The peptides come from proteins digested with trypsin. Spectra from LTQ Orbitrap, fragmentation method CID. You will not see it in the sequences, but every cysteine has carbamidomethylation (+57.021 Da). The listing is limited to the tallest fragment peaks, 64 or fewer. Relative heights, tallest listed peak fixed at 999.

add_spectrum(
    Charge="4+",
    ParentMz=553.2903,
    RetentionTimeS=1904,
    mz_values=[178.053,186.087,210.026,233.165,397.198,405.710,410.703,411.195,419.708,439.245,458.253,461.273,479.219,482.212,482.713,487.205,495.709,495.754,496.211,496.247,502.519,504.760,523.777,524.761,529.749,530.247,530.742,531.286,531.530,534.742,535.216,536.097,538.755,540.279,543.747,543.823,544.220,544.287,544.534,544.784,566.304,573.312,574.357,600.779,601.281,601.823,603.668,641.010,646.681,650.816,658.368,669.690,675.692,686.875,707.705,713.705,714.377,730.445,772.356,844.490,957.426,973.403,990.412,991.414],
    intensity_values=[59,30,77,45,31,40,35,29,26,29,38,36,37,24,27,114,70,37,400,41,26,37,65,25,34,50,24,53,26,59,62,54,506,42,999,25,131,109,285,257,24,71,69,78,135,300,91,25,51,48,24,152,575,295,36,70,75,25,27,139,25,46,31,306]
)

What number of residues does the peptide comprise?
Residues: 21.

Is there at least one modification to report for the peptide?
Negative.

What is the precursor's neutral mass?
2209.132 Da, where the mass equals 4 times (m/z − 1.00728).

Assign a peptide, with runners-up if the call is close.
- ANSELHSVGLGVMNLHGYLAK, probability 0.99

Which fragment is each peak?
* 675.692 = y19^3
* 601.823 = y11^2
* 686.875 = y13^2
* 603.668 = y17^3
* 573.312 = y10^2
* 713.705 = y20^3
* 523.777 = y9^2
* 646.681 = y18^3
* 496.247 = b10-NH3^2
* 458.253 = y8^2
* 504.760 = b10^2
* 495.754 = b10-H2O^2
* 410.703 = b8-H2O^2
* 186.087 = b2
* 411.195 = b8-NH3^2
* 439.245 = y12^3
* 419.708 = b8^2
* 524.761 = b11-NH3^2
* 658.368 = y12^2

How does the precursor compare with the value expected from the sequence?
Compared with the calculated m/z (553.2901), the error amounts to +0.3 ppm.

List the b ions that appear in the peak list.
b2, b8 and b10.